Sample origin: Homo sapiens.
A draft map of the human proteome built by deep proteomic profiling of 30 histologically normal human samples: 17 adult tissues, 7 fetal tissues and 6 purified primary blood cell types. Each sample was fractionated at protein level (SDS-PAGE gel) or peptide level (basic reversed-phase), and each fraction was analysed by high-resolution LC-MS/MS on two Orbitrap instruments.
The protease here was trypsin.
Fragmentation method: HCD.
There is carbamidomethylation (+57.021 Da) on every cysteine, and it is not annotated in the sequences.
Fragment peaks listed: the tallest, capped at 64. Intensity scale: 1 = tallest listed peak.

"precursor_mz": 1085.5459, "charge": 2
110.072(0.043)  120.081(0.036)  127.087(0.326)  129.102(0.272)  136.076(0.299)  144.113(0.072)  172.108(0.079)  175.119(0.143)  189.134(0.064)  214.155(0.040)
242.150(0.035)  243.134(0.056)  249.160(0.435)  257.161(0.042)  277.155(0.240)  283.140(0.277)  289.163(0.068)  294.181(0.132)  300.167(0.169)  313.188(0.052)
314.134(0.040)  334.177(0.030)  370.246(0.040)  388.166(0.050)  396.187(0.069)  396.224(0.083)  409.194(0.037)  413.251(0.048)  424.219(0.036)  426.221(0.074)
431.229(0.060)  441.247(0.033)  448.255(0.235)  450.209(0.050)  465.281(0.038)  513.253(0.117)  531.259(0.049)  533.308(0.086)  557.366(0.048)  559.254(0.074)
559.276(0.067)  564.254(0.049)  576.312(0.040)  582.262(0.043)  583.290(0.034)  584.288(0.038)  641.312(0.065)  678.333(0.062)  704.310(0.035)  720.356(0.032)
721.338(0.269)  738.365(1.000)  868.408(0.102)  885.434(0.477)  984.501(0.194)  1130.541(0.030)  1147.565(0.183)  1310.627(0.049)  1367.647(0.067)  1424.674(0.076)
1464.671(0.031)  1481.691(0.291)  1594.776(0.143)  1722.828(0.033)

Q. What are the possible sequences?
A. (carb)-YIKQLGGGYYVFPGASHNR [almost certain]

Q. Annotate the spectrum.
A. 175.119 (y1), 289.163 (y2), 426.221 (y3), 513.253 (y4), 584.288 (y5), 641.312 (y6), 738.365 (y7), 885.434 (y8), 984.501 (y9), 1147.565 (y10), 1310.627 (y11), 1367.647 (y12), 1424.674 (y13), 1481.691 (y14), 1594.776 (y15), 1722.828 (y16), 448.255 (b3), 576.312 (b4), 409.194 (y3-NH3), 720.356 (y7-H2O), 721.338 (y7-NH3), 868.408 (y8-NH3), 1130.541 (y10-NH3), 1464.671 (y14-NH3), 431.229 (b3-NH3), 214.155 (QL-CO internal), 242.150 (QL internal), 257.161 (KQ internal), 370.246 (IKQ internal), 450.209 (PGASH internal), 564.254 (PGASHN internal), 110.072 (Imm-H), 120.081 (Imm-F), 136.076 (Imm-Y)